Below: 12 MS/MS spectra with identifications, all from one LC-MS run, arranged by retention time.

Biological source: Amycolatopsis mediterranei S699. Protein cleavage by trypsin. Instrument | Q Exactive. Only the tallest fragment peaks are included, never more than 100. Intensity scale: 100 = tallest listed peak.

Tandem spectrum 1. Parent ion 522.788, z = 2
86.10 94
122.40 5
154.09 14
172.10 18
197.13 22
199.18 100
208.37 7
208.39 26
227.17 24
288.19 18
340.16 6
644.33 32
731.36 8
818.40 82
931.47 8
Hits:
* LISSPNQASK - fairly confident, 90%
Modified residues: none | Elemental formula: C44H77N13O16 | Monoisotopic mass: 1043.5611 Da | Cleavages seen: 3 of 9
Peaks accounted for:
imm. L/I	86.10
a2	199.18
b2	227.17
int. PNQ	340.16
y6	644.33
y7	731.36
y8	818.40

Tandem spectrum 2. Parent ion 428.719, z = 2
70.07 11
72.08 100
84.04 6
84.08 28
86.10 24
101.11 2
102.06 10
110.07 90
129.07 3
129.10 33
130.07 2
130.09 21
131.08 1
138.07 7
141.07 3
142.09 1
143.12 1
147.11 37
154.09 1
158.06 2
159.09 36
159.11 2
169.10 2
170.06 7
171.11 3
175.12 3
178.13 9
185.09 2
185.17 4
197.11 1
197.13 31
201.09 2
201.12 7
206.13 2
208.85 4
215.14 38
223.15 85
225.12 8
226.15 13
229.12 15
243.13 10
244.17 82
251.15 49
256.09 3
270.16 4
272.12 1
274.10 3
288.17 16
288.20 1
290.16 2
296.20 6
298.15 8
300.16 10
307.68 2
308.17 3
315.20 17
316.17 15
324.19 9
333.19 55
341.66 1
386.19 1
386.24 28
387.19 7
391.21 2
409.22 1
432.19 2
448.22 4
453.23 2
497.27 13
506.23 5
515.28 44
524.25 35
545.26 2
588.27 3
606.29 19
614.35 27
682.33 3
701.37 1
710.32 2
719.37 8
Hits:
* HIGTDWK - confident, 99%
Modified residues: none | Elemental formula: C39H57N11O11 | Monoisotopic mass: 855.4239 Da | Cleavages seen: 6 of 6
Peaks accounted for:
imm. K-17	84.08
imm. L/I	86.10
imm. K	101.11
imm. H	110.07
y1-18	129.10
y1-17	130.09
int. IG-28	143.12
y1	147.11
imm. W	159.09
int. IG	171.11
a2	223.15
b2	251.15
int. GTD-18	256.09
int. GTD	274.10
b3-18	290.16
b3	308.17
y2-17	316.17
y2	333.19
int. IGTD	387.19
b4-18	391.21
b4	409.22
y3	448.22
b5-18	506.23
b5	524.25
y5-18	588.27
y5	606.29
a6	682.33
y6-18	701.37
b6	710.32
y6	719.37
Likely also present: ELVEAAPK (2+, m/z 428.74): b2 243.13, y2 244.17, y3 315.20, y4 386.24, y5 515.28, y6 614.35

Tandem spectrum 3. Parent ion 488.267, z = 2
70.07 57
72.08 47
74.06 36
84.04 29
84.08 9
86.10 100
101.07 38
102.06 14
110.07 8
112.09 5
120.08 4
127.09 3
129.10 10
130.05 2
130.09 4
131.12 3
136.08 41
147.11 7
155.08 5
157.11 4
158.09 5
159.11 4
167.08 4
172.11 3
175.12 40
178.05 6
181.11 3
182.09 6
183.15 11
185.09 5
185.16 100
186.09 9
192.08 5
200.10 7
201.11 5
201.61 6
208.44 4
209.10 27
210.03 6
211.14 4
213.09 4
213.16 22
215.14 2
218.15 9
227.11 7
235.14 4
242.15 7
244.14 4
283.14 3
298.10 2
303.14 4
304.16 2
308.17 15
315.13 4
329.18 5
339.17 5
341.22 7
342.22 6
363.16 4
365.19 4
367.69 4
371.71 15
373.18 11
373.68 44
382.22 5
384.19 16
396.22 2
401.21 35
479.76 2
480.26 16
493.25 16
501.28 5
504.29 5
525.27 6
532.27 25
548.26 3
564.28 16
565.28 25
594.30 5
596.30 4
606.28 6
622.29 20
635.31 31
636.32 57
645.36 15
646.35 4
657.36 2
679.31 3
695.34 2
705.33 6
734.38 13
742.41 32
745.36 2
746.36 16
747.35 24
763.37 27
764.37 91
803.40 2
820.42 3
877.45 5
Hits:
* VIQAYPER - confident, 99%
Modified residues: none | Elemental formula: C44H70N12O13 | Monoisotopic mass: 974.5185 Da | Cleavages seen: 6 of 7
Peaks accounted for:
imm. P	70.07
imm. V	72.08
imm. E-18	84.04
imm. L/I	86.10
imm. Q	101.07
imm. E	102.06
imm. R-17	112.09
imm. Y	136.08
y1-18	157.11
y1-17	158.09
int. QA-28	172.11
y1	175.12
a2	185.16
int. QA	200.10
b2	213.16
int. IQ	242.15
y2	304.16
b3	341.22
int. QAY	363.16
y6-18^2	373.18
y3-17	384.19
y3	401.21
y4	564.28
y5	635.31
y6-18	745.36
y6	763.37
Likely also present: AHVGQETPLGQEAK (3+, m/z 488.92): y1 147.11, b2 209.10, y2 218.15, b3 308.17, b4 365.19, b5 493.25, y5 532.27, b6 622.29, y6 645.36, y7 742.41

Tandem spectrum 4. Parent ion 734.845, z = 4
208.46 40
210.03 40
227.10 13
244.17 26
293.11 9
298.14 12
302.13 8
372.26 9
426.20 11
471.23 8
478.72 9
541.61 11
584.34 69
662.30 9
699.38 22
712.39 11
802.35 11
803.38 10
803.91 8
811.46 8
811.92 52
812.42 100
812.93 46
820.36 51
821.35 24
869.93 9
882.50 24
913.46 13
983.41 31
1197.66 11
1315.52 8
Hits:
* TPYHYSAYESDPEAQSEVAVQPDKPK - fairly confident, 90%
Modified residues: none | Elemental formula: C130H190N32O46 | Monoisotopic mass: 2935.3512 Da | Cleavages seen: 11 of 25
Peaks accounted for:
int. PE	227.10
y2	244.17
int. YE	293.11
int. PEA	298.14
y3	372.26
int. PEAQ	426.20
y15^3	541.61
y5	584.34
b5	662.30
y6	712.39
b7-18	802.35
y7	811.46
y15^2	811.92
y15^2+i	812.42
b7	820.36
y8	882.50
b8	983.41
y11	1197.66

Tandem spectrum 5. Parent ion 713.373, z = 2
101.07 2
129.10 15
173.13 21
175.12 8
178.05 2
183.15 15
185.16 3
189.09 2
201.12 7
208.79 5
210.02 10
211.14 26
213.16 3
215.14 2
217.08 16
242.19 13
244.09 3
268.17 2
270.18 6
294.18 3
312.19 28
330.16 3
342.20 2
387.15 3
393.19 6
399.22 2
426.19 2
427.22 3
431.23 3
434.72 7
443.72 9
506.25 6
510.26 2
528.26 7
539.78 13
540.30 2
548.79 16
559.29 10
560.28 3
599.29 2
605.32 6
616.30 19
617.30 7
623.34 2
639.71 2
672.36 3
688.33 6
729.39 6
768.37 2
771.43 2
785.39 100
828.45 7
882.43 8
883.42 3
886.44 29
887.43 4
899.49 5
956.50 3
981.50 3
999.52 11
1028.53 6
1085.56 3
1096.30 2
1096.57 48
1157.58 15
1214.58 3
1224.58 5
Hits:
* TDIPLTPAGEGQAR - confident, 99%
Modified residues: none | Elemental formula: C60H100N18O22 | Monoisotopic mass: 1424.7260 Da | Cleavages seen: 10 of 13
Peaks accounted for:
imm. Q	101.07
y1	175.12
int. IP-28	183.15
a2	189.09
int. IP	211.14
int. LT	215.14
b2	217.08
int. GEG	244.09
int. PLT-18	294.18
int. PLT	312.19
b3	330.16
y8^2	393.19
a4	399.22
b4	427.22
y4	431.23
y9-18^2	434.72
y9^2	443.72
y11-18^2	539.78
b5	540.30
y11^2	548.79
y5	560.28
y6-18	599.29
y12^2	605.32
y6	617.30
b6-18	623.34
y7	688.33
y8-17	768.37
y8	785.39
y9	886.44
y10-18	981.50
y10	999.52
y11	1096.57

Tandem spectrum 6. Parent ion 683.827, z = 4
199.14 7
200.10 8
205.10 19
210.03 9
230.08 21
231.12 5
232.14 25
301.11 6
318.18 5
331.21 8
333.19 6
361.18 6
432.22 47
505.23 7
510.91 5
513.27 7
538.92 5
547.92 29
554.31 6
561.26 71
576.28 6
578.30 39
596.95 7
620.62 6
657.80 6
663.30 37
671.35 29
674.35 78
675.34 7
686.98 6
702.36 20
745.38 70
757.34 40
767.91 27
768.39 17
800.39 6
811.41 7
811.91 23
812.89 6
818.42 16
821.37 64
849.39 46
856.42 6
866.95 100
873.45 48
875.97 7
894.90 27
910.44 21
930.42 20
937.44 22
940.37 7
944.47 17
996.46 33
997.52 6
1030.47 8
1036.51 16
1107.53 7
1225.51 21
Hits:
* KHDAIHPFDHDEAQFAQALEAEGR - fairly confident, 90%
Modified residues: none | Elemental formula: C119H174N36O39 | Monoisotopic mass: 2731.2739 Da | Cleavages seen: 11 of 23
Peaks accounted for:
int. AQ	200.10
y2	232.14
y3	361.18
y4	432.22
b13^3	505.23
b14^3	547.92
y5	561.26
b15^3	596.95
b16^3	620.62
b17^3	663.30
y6	674.35
b18^3	686.98
b6	702.36
y7	745.38
b13^2	757.34
b14^2	821.37
y8-17	856.42
y8	873.45
b15^2	894.90
b16^2	930.42
y9	944.47
Likely also present: GFIPTGGTVLAVHEPAGDGVR (3+, m/z 684.03): b2 205.10, b3 318.18, y3 331.21, y7 671.35, y8 800.39, y9 937.44, y10 1036.51

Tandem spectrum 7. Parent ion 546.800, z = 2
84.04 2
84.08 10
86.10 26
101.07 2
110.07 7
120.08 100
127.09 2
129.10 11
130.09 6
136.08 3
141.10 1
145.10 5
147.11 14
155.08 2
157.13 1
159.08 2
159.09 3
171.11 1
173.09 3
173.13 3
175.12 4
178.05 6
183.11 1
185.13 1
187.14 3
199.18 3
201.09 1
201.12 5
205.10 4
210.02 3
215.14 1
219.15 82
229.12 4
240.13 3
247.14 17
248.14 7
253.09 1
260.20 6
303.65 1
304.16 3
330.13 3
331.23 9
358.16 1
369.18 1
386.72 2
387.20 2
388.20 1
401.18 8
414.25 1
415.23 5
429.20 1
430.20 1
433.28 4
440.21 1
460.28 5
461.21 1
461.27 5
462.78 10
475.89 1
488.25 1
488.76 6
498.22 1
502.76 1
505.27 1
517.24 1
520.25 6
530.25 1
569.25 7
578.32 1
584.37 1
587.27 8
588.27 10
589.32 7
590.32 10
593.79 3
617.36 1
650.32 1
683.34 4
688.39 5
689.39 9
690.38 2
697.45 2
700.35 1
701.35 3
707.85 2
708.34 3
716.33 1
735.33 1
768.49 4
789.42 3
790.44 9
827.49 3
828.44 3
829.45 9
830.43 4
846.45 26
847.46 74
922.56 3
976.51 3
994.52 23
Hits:
* VFGTVEEAIK - confident, 99%
Modified residues: none | Elemental formula: C50H81N11O16 | Monoisotopic mass: 1091.5863 Da | Cleavages seen: 8 of 9
Peaks accounted for:
imm. E-18	84.04
imm. K-17	84.08
imm. L/I	86.10
imm. F	120.08
y1-18	129.10
y1-17	130.09
y1	147.11
int. AI-28	157.13
int. EA-28	173.09
int. TV-28	173.13
int. TV-18	183.11
int. AI	185.13
int. EA	201.09
int. TV	201.12
int. FG	205.10
a2	219.15
int. VE	229.12
b2	247.14
y2	260.20
b3	304.16
int. EEA	330.13
y3	331.23
int. VEE	358.16
b4-18	387.20
int. VEEA	429.20
y4	460.28
y9-18^2	488.25
y5	589.32
y6	688.39
y7	789.42
y8-18	828.44
y8	846.45
y9-17	976.51

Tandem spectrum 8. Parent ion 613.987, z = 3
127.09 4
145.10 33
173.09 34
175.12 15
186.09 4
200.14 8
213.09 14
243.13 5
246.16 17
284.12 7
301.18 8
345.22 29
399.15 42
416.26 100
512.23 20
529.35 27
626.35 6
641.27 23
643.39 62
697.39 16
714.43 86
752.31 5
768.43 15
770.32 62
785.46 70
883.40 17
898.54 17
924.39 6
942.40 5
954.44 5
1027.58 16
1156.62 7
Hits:
* ATPDADLEELAANIAVAR - confident, 99%
Modified residues: none | Elemental formula: C78H130N22O29 | Monoisotopic mass: 1838.9374 Da | Cleavages seen: 11 of 17
Peaks accounted for:
a2	145.10
b2	173.09
y1	175.12
int. AN	186.09
int. PD	213.09
int. LE	243.13
y2	246.16
int. PDA	284.12
y3	345.22
int. PDAD	399.15
y4	416.26
int. PDADL	512.23
y5	529.35
int. PDADLE	641.27
y6	643.39
y7-17	697.39
y7	714.43
y8-17	768.43
y8	785.46
y9	898.54
b9-18	924.39
b9	942.40
y10	1027.58

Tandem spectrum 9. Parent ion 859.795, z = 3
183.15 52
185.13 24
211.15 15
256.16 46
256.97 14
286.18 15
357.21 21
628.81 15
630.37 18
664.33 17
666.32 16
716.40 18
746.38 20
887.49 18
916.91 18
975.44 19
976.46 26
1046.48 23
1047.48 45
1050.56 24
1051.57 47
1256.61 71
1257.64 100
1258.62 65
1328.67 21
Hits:
* AIAITPGLESPTVAPLADDDWVAVR - fairly confident, 90%
Modified residues: none | Elemental formula: C116H185N29O37 | Monoisotopic mass: 2576.3486 Da | Cleavages seen: 8 of 24
Peaks accounted for:
b2	185.13
b3	256.16
y11^2	628.81
y5	630.37
y12^2	664.33
y8	975.44
y9	1046.48
b11	1050.56
y11	1256.61

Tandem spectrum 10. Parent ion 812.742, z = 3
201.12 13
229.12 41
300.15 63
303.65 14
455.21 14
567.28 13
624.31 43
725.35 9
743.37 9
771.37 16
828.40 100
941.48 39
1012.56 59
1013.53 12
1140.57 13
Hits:
* DLALDSGAPVEEVQALGFGGSTFR - fairly confident, 90%
Modified residues: none | Elemental formula: C107H166N28O37 | Monoisotopic mass: 2435.1969 Da | Cleavages seen: 9 of 23
Peaks accounted for:
a2	201.12
b2	229.12
b3	300.15
y6-18^2	303.65
int. PVEE	455.21
y5	567.28
y6	624.31
b8-18	725.35
b8	743.37
y7	771.37
y8	828.40
y9	941.48
y11	1140.57

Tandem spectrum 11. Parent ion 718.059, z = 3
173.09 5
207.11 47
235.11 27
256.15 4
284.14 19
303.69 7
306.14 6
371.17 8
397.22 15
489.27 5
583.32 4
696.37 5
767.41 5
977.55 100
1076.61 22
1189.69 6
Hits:
* SFATSVSPWIVPLAALEHAR - fairly confident, 90%
Modified residues: none | Elemental formula: C100H154N26O27 | Monoisotopic mass: 2151.1477 Da | Cleavages seen: 7 of 19
Peaks accounted for:
int. AT	173.09
a2	207.11
b2	235.11
int. PW-28	256.15
int. PW	284.14
b3	306.14
int. SPW	371.17
int. PWI	397.22
y9^2	489.27
y6	696.37
y7	767.41
y9	977.55
y10	1076.61
y11	1189.69

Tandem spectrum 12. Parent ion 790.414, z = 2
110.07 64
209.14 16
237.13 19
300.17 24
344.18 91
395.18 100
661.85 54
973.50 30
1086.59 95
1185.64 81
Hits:
* AWHVIDAEDVVLGR - fairly confident, 90%
Modified residues: none | Elemental formula: C71H110N20O21 | Monoisotopic mass: 1578.8154 Da | Cleavages seen: 2 of 13
Peaks accounted for:
imm. H	110.07
int. HV-28	209.14
int. HV	237.13
b3	395.18
y12^2	661.85
y11	1185.64